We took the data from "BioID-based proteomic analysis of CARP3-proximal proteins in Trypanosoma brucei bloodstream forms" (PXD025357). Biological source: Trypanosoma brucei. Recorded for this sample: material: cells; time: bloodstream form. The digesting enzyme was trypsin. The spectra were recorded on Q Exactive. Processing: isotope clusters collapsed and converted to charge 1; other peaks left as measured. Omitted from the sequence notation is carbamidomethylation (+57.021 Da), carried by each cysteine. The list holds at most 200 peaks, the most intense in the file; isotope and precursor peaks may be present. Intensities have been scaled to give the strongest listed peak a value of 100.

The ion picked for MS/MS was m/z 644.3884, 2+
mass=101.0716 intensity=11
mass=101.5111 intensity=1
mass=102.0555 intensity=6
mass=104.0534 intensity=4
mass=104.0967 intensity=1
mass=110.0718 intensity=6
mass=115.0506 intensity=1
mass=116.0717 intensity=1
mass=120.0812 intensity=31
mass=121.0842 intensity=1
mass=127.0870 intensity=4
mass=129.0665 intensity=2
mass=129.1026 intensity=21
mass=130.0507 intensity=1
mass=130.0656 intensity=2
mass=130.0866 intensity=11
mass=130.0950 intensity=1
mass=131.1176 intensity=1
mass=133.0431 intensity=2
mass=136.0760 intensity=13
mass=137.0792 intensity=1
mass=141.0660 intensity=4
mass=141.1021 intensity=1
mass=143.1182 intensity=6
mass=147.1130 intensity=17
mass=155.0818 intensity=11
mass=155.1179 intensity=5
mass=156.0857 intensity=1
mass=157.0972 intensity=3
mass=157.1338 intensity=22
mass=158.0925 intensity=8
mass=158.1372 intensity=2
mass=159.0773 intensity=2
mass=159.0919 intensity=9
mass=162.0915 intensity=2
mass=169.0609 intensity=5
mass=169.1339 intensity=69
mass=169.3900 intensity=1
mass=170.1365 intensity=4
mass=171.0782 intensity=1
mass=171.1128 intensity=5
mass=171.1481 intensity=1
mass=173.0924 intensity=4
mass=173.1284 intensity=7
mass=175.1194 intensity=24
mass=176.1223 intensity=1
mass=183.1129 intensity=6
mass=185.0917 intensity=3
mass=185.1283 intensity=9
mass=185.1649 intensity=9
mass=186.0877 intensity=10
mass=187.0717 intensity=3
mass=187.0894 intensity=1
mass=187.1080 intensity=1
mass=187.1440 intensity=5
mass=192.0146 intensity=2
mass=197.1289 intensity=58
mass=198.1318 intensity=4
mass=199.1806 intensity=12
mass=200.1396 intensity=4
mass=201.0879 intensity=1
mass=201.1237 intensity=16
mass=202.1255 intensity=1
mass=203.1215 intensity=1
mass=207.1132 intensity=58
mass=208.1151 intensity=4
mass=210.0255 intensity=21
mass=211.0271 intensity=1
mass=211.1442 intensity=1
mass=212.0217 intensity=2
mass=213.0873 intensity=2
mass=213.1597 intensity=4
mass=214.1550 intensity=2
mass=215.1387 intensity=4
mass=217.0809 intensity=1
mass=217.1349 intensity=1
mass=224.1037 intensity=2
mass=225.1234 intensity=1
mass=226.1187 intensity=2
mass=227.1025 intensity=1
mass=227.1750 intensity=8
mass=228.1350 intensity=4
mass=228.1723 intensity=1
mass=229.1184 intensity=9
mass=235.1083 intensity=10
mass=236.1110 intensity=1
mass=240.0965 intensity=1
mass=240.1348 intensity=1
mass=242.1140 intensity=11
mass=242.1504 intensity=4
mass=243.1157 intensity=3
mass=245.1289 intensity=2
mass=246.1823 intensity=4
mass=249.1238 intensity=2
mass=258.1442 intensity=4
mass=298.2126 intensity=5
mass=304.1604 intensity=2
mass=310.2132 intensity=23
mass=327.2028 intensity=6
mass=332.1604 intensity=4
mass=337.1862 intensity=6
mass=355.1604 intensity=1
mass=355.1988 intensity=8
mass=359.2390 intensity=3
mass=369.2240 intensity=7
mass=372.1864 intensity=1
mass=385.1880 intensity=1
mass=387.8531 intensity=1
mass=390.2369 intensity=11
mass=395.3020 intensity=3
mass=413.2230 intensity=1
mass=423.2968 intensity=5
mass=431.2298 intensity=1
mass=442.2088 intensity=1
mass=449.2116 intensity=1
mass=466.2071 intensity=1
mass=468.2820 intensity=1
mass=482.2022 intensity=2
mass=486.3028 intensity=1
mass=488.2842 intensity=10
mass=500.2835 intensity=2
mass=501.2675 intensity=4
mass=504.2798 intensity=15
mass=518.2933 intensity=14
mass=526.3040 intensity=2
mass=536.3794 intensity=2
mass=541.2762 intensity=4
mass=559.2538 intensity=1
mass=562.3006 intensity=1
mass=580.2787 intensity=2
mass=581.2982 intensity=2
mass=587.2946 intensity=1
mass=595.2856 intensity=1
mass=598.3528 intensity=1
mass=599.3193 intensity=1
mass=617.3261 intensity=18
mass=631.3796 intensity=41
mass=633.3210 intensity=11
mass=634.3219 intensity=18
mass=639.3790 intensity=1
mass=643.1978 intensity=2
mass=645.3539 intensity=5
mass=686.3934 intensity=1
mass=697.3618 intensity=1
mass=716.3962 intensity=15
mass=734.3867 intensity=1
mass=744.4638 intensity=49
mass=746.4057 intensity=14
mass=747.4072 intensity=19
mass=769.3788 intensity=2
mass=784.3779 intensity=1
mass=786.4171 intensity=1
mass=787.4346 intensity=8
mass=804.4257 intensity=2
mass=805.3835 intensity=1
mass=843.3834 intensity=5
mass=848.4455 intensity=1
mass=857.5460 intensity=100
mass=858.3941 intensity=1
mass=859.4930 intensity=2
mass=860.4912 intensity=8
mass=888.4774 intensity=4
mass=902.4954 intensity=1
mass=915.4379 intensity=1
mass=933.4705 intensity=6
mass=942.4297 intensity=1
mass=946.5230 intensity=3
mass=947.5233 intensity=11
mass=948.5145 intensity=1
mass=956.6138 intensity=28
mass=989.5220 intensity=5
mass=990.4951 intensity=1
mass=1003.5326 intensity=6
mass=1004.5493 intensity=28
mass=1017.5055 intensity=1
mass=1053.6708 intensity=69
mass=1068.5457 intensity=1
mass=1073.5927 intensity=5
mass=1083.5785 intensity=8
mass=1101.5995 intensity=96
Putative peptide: SFPVLLLQSGVK
Probability correct: 99%
Other contenders: none
Chemical formula: C61H102N14O16
Error: +1.9 ppm
Share of listed intensity explained: 37%
Backbone bonds with an ion: 9 of 11
From protein: Dynein heavy chain, putative (Tb07.29K4.310, Q57VT8)
Precursor neutral mass: 1286.762 Da
Stretches of unproven order: S1-F2, S9-G10
Fragment annotation: 101.0716 [immonium Q], 120.0812 [immonium F], 121.0842 [immonium F 13C], 129.1026 [y1-H2O], 130.0866 [y1-NH3], 147.1130 [y1], 207.1132 [a2], 208.1151 [a2 13C], 228.1723 [y2-H2O], 235.1083 [b2], 236.1110 [b2 13C], 246.1823 [y2], 310.2132 [internal-PVL], 332.1604 [b3], 372.1864 [internal-QSGV], 390.2369 [y4], 413.2230 [b4-H2O], 423.2968 [internal-PVLL], 431.2298 [b4], 500.2835 [y5-H2O], 501.2675 [y5-NH3], 518.2933 [y5], 526.3040 [b5-H2O], 536.3794 [internal-PVLLL], 631.3796 [y6], 744.4638 [y7], 857.5460 [y8], 956.6138 [y9], 1053.6708 [y10]